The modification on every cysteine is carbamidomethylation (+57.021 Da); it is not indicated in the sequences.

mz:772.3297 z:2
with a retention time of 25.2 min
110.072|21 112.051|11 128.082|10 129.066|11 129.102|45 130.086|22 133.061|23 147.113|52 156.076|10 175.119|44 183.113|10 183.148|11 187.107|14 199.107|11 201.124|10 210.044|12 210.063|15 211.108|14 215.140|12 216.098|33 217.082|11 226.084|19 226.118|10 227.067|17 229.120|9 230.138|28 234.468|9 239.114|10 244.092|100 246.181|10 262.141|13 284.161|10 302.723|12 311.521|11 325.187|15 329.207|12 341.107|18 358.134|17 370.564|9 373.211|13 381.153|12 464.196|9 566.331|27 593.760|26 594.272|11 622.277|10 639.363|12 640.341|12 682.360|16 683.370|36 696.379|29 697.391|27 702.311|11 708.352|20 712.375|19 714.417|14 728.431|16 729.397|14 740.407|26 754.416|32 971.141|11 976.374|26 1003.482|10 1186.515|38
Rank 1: DQNPINCHTSDDK [secure, 99%]
Monoisotopic mass: 1542.6369 Da
Mass error: +5.2 ppm
Measured neutral mass: 1542.645 Da
Order not shown by the fragments: D1-Q2, P4-I5, N6-C7, H8-T9, S10-D11
Interpreted peaks:
110.072|21[immonium H] 112.051|11[?] 128.082|10[?] 129.066|11[?] 129.102|45[y(1)-H2O] 130.086|22[y(1)-NH3] 133.061|23[?] 147.113|52[y(1)] 156.076|10[?] 175.119|44[?] 183.113|10[?] 183.148|11[?] 187.107|14[?] 199.107|11[?] 201.124|10[?] 210.044|12[?] 210.063|15[?] 211.108|14[?] 215.140|12[?] 216.098|33[a(2)] 217.082|11[?] 226.084|19[b(2)-H2O] 226.118|10[?] 227.067|17[b(2)-NH3] 229.120|9[?] 230.138|28[?] 234.468|9[?] 239.114|10[?] 244.092|100[b(2)] 246.181|10[?] 262.141|13[y(2)] 284.161|10[?] 302.723|12[?] 311.521|11[?] 325.187|15[internal NPI] 329.207|12[?] 341.107|18[b(3)-NH3] 358.134|17[b(3)] 370.564|9[?] 373.211|13[?] 381.153|12[?] 464.196|9[y(4)] 566.331|27[?] 593.760|26[y(10) 2+] 594.272|11[?] 622.277|10[internal PINCH] 639.363|12[?] 640.341|12[?] 682.360|16[?] 683.370|36[?] 696.379|29[?] 697.391|27[?] 702.311|11[y(6)] 708.352|20[?] 712.375|19[?] 714.417|14[?] 728.431|16[?] 729.397|14[?] 740.407|26[?] 754.416|32[?] 971.141|11[?] 976.374|26[y(8)] 1003.482|10[?] 1186.515|38[y(10)]

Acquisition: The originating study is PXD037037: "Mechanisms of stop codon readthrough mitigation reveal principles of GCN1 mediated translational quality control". Species in the dataset: Caenorhabditis elegans and Homo sapiens. Digested with trypsin. Instrument = Q Exactive HF; fragmentation = HCD.